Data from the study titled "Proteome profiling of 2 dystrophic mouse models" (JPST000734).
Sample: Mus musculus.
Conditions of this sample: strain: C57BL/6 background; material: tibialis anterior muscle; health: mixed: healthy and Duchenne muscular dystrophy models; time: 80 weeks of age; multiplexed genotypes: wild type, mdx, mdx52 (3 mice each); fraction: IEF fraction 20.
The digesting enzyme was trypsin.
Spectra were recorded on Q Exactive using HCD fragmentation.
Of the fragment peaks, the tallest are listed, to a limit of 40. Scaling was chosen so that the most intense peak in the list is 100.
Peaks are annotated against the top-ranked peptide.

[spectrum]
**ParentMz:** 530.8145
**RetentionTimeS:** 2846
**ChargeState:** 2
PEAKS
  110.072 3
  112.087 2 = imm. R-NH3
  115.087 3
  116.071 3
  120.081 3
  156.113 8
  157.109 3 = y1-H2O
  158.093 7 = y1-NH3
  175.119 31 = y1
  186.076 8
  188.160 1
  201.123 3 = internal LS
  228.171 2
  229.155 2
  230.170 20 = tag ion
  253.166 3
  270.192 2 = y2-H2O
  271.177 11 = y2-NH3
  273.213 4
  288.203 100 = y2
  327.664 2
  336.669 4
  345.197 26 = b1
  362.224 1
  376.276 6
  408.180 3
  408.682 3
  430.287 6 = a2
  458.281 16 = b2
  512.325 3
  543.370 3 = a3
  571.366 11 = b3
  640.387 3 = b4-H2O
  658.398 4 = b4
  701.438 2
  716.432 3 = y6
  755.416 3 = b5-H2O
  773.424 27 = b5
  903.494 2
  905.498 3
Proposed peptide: [+229.1629]-DLLSDLR
Match probability: 50%
Alternatives: [+229.1629]-DIISDIR 50%